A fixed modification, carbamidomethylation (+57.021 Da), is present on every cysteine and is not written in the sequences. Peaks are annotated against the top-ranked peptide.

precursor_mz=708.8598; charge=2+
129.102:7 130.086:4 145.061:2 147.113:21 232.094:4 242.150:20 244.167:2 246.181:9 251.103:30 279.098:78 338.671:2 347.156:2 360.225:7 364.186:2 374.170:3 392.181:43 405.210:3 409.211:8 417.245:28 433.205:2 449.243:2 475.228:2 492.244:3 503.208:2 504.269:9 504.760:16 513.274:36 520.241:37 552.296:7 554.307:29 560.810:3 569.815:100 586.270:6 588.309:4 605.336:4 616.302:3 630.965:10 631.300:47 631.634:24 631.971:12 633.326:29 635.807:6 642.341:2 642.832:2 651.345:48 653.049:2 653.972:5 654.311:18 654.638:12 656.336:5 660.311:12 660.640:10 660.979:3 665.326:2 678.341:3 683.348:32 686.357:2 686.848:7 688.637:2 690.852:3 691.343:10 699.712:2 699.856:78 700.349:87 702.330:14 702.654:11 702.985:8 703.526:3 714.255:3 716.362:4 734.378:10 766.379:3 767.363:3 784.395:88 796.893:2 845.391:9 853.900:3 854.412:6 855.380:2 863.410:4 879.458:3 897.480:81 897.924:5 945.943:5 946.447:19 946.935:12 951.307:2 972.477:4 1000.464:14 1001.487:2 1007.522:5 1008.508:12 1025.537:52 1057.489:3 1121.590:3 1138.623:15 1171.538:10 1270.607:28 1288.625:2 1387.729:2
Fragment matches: 147.113: y1; 246.181: y2; 360.225: y3; 417.245: y4; 554.307: y5; 683.348: y6; 784.395: y7; 897.480: y8; 449.243: y8(2+); 1025.537: y9; 513.274: y9(2+); 1138.623: y10; 569.815: y10(2+); 651.345: y11(2+); 279.098: b2; 392.181: b3; 520.241: b4; 633.326: b5; 734.378: b6; 863.410: b7; 1000.464: b8; 1057.489: b9; 1171.538: b10; 586.270: b10(2+); 1270.607: b11; 635.807: b11(2+); 129.102: y1-18; 130.086: y1-17; 766.379: y7-18; 767.363: y7-17; 879.458: y8-18; 1007.522: y9-18; 1008.508: y9-17; 504.269: y9-18(2+); 504.760: y9-17(2+); 1121.590: y10-17; 560.810: y10-18(2+); 642.341: y11-18(2+); 642.832: y11-17(2+); 374.170: b3-18; 503.208: b4-17; 616.302: b5-17; 716.362: b6-18; 251.103: a2; 364.186: a3; 492.244: a4; 972.477: a8; 699.856: p-18(2+); 700.349: p-17(2+); 242.150: LQ internal
Best match: DYLQLTEHGNVK, 0.99
PTMs: none
Monoisotopic mass: 1415.7045 Da
Precursor error: +0.4 ppm
Intensity explained: 77%
Bond coverage: 11 of 11
Neutral mass: 1415.705 Da
Stretches of unproven order: none

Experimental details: Recorded for this sample: run type: standard. Fragmentation by HCD. The sample consists of synthetic peptides.